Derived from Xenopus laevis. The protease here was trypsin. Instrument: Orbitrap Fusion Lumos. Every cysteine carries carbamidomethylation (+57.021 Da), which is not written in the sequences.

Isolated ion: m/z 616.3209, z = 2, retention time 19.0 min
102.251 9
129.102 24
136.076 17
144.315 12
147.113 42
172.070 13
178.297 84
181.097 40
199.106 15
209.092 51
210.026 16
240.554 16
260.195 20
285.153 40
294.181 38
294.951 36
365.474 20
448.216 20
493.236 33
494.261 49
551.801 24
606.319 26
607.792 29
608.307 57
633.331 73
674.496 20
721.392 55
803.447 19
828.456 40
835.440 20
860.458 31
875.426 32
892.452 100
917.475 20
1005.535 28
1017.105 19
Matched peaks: 147.113 -> y1 | 260.195 -> y2 | 494.261 -> y4 | 608.307 -> y5 | 721.392 -> y6 | 835.440 -> y7 | 892.452 -> y8 | 1005.535 -> y9 | 551.801 -> y10²⁺ | 129.102 -> y1-H2O | 828.456 -> y8-CH4SO | 875.426 -> y8-NH3 | 209.092 -> b2-H2O | 493.236 -> b5-H2O | 606.319 -> b6-H2O | 199.106 -> a2 | 172.070 -> int(GN) | 285.153 -> int(LGN)
Peptide call: EPLGNLNSM[+15.9949]LK - firm, 99%
Molecular formula: C52H90N14O18S; Calculated monoisotopic mass: 1230.6278 Da; Share of listed intensity explained: 56%; Backbone bonds with an ion: 9 of 10; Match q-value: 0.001; Taxon: Xenopus laevis; Residues whose order the peaks leave open: S8-M9